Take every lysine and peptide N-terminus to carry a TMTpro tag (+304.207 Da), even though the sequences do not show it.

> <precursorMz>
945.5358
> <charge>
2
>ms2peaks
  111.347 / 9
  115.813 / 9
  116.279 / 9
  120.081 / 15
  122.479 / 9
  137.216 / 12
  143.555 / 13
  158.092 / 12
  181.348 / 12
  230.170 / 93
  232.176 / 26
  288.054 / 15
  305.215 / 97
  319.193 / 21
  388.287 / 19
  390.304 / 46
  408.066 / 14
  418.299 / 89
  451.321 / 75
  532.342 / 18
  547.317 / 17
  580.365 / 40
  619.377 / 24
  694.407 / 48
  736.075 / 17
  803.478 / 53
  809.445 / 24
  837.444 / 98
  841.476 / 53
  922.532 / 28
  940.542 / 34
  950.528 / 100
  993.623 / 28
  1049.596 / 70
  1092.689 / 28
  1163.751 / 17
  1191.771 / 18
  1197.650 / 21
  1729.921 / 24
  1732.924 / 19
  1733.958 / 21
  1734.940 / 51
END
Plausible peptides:
1) LNSW(diox)IVFNEK (confidence 0.90)
PTMs: dioxidation on W4
Molecular formula: C75[13C]14H138N16[15N]4O24
Calculated monoisotopic mass: 1889.0544 Da
Intensity explained: 59%
Bond coverage: 9 of 9
Protein: Nesprin-2 (Syne2, Q6ZWQ0)
Order not fixed by the main ion series: none
Labelled peaks: b5+ 950.528, b4+ 837.444, intact tag 305.215, b1+ 418.299, y1+ 451.321, b6+ 1049.596, y4+ 841.476, y3+ 694.407, a1+ 390.304, y2+ 580.365, y5+ 940.542, y5-H2O+ 922.532, b3+ 619.377, a4+ 809.445, b2+ 532.342, immonium F 120.081

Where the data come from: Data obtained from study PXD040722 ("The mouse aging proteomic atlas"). The analysed material came from Mus musculus. Experimental condition: strain: C57BL/6J; genotype: wild type; mixed in run: ages 6, 15, 24 and 30 months. Cleaved with trypsin. The data come from Orbitrap Fusion Lumos.